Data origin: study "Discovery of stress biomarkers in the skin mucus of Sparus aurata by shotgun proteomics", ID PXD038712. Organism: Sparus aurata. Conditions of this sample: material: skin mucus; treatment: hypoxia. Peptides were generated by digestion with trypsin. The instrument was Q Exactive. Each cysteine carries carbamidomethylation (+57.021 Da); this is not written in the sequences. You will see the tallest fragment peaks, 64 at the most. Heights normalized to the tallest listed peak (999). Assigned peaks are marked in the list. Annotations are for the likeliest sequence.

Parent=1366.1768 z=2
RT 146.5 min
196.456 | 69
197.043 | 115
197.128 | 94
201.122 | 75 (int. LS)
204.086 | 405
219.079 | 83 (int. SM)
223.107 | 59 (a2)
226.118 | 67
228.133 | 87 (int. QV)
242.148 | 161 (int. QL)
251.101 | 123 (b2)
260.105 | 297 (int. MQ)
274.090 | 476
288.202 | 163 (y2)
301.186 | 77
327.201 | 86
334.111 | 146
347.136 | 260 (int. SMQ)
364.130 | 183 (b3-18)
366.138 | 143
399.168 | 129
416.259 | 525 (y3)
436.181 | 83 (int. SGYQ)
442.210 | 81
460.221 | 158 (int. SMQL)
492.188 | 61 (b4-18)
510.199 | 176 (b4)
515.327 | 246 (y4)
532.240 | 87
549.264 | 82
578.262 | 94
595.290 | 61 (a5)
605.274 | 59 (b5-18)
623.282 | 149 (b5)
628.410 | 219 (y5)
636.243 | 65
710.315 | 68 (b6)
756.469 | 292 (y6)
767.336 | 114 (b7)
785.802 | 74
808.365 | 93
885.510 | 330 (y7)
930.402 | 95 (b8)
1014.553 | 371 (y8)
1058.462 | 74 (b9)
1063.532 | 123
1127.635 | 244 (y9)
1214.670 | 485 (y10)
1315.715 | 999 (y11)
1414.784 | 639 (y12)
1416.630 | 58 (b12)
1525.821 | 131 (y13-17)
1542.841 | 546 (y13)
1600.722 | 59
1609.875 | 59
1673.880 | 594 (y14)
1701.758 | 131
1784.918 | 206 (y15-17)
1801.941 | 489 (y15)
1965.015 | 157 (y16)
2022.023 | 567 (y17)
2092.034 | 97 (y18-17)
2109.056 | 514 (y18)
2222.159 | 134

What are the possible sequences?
{"YSMQLSGYQMQVTSLEEQLVQLR": "99%"}

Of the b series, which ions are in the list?
b2, b4, b5, b6, b7, b8, b9 and b12.

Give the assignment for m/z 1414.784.
Ion y12 is the peak at m/z 1414.784: the last 12 residues (VTSLEEQLVQLR), charge 1+.

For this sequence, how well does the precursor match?
The calculated value is m/z 1366.1751, and the resulting error is +1.2 ppm.